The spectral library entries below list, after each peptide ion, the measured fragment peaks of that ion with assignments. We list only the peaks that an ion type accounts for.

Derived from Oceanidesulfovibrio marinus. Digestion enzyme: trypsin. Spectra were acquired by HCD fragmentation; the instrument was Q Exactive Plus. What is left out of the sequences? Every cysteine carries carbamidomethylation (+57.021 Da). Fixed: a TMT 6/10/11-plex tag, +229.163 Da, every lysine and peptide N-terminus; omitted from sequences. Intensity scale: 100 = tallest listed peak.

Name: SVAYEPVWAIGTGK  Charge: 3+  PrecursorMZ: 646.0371
[102.055,5%] = E immonium;
[136.075,8%] = Y immonium;
[159.091,100%] = W immonium;
[169.133,12%] = PV-CO internal;
[197.128,10%] = PV internal;
[230.129,6%] = WA-CO internal;
[230.170,19%] = whole tag;
[258.123,12%] = WA internal;
[287.181,7%] = y4-H2O++;
[376.275,43%] = y1;
[383.209,6%] = PVW internal;
[433.296,55%] = y2;
[487.307,11%] = b3;
[534.344,22%] = y3;
[573.355,20%] = y4-H2O;
[591.366,68%] = y4;
[650.371,12%] = b4;
[686.442,8%] = y5-H2O;
[704.449,16%] = y5;
[757.476,5%] = y6-H2O;
[775.486,9%] = y6;
[779.413,56%] = b5;
[876.468,6%] = b6;
[975.534,45%] = b7
Conf.: confident

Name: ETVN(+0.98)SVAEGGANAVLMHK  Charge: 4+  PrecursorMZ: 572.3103
[104.053,13%] = M immonium;
[110.071,99%] = H immonium;
[230.170,13%] = whole tag;
[257.171,4%] = y2++;
[376.274,13%] = y1;
[379.232,4%] = y4++;
[460.255,8%] = b2;
[464.285,3%] = y6++;
[513.334,12%] = y2;
[559.328,7%] = b3;
[613.847,12%] = y10++;
[644.375,9%] = y3;
[674.353,5%] = b4;
[713.884,4%] = y12++;
[714.388,5%] = y12++ iso1;
[743.382,100%] = b5-H2O;
[757.457,12%] = y4;
[761.386,15%] = b5;
[860.458,6%] = b6
Conf.: confident

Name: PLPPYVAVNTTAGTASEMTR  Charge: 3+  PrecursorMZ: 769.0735
[136.076,25%] = Y immonium;
[175.119,22%] = y1;
[230.170,24%] = whole tag;
[407.206,13%] = y3;
[440.306,54%] = b2;
[528.281,7%] = PPYVA internal;
[536.248,9%] = y4;
[623.281,21%] = y5;
[694.318,18%] = y6;
[795.367,15%] = y7;
[797.475,100%] = b5;
[834.372,7%] = y8-H2O;
[852.387,79%] = y8;
[896.543,38%] = b6;
[923.424,54%] = y9;
[967.580,64%] = b7;
[1024.472,39%] = y10;
[1066.649,26%] = b8;
[1125.525,15%] = y11;
[1180.685,7%] = b9;
[1221.553,14%] = y12-H2O;
[1239.563,26%] = y12
Conf.: confident

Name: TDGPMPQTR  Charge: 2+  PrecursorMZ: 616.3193
[112.087,6%] = R-NH3 immonium;
[158.092,11%] = y1-NH3;
[175.119,52%] = y1;
[226.118,13%] = PQ internal;
[230.170,39%] = whole tag;
[259.139,8%] = y2-NH3;
[276.165,5%] = y2;
[303.222,5%] = a1;
[327.166,6%] = PQT internal;
[331.216,11%] = b1;
[446.244,100%] = b2;
[484.251,17%] = y4-NH3;
[501.275,8%] = y4;
[503.265,11%] = b3;
[607.310,14%] = precursor-H2O++;
[607.815,16%] = precursor-H2O++ iso1;
[703.364,11%] = a5;
[729.371,5%] = y6;
[731.358,41%] = b5;
[786.392,97%] = y7;
[901.418,8%] = y8;
[956.464,7%] = b7
Conf.: confident